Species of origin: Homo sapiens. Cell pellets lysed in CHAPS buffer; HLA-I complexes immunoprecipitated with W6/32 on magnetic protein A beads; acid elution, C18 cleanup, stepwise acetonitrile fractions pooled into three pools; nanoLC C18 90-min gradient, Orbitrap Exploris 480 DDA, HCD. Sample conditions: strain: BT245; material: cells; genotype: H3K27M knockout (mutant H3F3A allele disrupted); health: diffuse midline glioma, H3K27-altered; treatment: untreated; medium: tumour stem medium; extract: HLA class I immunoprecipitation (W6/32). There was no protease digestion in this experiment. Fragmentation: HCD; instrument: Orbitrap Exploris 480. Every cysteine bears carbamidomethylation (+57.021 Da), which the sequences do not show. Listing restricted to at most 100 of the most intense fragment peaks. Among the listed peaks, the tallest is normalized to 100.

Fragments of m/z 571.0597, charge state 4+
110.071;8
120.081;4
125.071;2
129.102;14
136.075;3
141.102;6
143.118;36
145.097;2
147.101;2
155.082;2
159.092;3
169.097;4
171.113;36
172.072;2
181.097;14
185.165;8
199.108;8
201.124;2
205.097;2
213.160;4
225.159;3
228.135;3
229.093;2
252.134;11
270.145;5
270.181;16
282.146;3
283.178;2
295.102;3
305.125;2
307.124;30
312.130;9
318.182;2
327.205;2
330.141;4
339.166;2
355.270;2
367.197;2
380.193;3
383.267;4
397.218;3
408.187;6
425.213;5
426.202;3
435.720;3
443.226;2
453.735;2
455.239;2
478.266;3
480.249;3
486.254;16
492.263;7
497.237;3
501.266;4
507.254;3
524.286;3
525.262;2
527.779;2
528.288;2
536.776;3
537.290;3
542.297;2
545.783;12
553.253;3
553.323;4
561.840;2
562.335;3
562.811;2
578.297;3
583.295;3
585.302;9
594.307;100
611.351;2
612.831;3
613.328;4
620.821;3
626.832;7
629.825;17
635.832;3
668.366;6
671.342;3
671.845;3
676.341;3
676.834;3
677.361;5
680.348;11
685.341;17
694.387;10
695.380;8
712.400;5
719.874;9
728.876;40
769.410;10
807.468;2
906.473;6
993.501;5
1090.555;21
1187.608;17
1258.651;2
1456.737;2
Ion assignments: 205.097 y1 | 318.182 y2 | 455.239 y3 | 668.366 y5 | 769.410 y6 | 906.473 y7 | 453.735 y7++ | 993.501 y8 | 1090.555 y9 | 545.783 y9++ | 1187.608 y10 | 594.307 y10++ | 1258.651 y11 | 629.825 y11++ | 680.348 y12++ | 1456.737 y13 | 728.876 y13++ | 486.254 y13+++ | 171.113 b2 | 270.181 b3 | 383.267 b4 | 611.351 b7 | 712.400 b8 | 536.776 y9-H2O++ | 585.302 y10-H2O++ | 620.821 y11-H2O++ | 719.874 y13-H2O++ | 694.387 b8-H2O | 807.468 b9-H2O | 143.118 a2 | 355.270 a4 | 141.102 internal-AP-CO | 169.097 internal-AP | 172.072 internal-NG | 181.097 internal-PT-H2O | 185.165 internal-VL-CO | 199.108 internal-PT | 213.160 internal-VL | 228.135 internal-LN | 229.093 internal-NGG | 252.134 internal-PTA-H2O | 270.145 internal-PTA | 282.146 internal-PPS | 327.205 internal-VLN | 330.141 internal-NGGT | 367.197 internal-PTAP | 110.071 H immonium | 159.092 W immonium
ID: AVVLNGGTIPTAPPSHTGRHLW
Probability: 99%
Mods: none | Monoisotopic mass: 2280.2127 Da | Intensity explained: 69% | Backbone bonds with an ion: 17 of 21 | Protein: G-protein coupled receptor family C group 5 member B (GPRC5B, Q9NZH0) | Position in protein: 382-403 | Taxon: Homo sapiens